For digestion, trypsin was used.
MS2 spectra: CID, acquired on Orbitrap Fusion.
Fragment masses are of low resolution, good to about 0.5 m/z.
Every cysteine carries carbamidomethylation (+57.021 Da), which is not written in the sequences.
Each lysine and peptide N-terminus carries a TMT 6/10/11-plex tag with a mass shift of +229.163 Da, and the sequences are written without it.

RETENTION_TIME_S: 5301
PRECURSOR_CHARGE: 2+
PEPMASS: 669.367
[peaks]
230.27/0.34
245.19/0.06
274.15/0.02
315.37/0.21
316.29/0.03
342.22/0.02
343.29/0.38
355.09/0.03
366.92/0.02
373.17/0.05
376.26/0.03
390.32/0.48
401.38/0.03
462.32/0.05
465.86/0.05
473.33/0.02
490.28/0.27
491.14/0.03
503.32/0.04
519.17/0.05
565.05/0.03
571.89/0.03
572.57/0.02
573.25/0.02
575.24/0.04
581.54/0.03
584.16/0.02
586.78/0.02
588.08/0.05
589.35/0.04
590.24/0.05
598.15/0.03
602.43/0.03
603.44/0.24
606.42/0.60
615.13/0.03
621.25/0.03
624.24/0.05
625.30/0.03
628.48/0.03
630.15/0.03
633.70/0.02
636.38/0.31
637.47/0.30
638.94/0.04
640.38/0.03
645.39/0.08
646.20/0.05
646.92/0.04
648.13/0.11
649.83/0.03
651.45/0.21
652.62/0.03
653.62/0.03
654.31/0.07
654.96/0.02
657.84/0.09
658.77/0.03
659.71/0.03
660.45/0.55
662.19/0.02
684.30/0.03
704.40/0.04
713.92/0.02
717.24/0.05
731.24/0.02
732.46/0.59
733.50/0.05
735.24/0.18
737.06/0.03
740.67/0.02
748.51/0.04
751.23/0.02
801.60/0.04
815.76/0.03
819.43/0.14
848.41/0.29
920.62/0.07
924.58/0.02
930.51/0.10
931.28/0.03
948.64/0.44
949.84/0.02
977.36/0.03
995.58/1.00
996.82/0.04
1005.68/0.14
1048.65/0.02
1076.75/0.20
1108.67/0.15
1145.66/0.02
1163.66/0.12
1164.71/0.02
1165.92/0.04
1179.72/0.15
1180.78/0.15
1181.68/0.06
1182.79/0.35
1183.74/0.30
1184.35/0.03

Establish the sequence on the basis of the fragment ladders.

The precursor has m/z 669.367 and charge 2+, which gives a neutral mass of 1336.719 Da.

Beginning at water plus a proton (19.018), read the y ions from the C-terminus:
y(n) 390.32: +371.30 = a gap of unknown composition
y(n) 606.42: +216.10 = possibly D + T, or E + S
y(n) 735.24: +128.82 = E
y(n) 848.41: +113.17 = L/I
y(n) 995.58: +147.17 = F
MH+ - last y ion: 342.15 = L/I with the terminal +229.16

b series, N-terminal residue first, counted from a proton (1.007):
b1 343.29: +342.28 = L/I with the terminal +229.16
b2 490.28: +146.99 = F
b3 603.44: +113.16 = L/I
b4 732.46: +129.02 = E
b5 819.43: +86.97 = S
b6 948.64: +129.21 = E
b7 1005.68: +57.04 = G
b8 1076.75: +71.07 = A
b9 1163.66: +86.91 = S
From the last b ion to the whole peptide (MH+ - H2O): 156.06 = R

The matched peptide is IFLESEGASR, calculated mass 1336.719 Da. Telling L from I takes more than these masses.

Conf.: almost certain, 99%
Ion assignments:
- y2-NH3, 245.19
- a1, 315.37
- b1, 343.29
- y4-NH3, 373.17
- y4, 390.32
- a2, 462.32
- b2, 490.28
- b2 13C, 491.14
- b3, 603.44
- y6, 606.42
- prec-H2O^2+, 660.45
- a4, 704.40
- b4, 732.46
- b4 13C, 733.50
- y7, 735.24
- b5-H2O, 801.60
- b5, 819.43
- y8, 848.41
- b6-H2O, 930.51
- b6, 948.64
- y9, 995.58
- b7, 1005.68
- b8, 1076.75
- b9-H2O, 1145.66
- b9, 1163.66
- b9 13C, 1164.71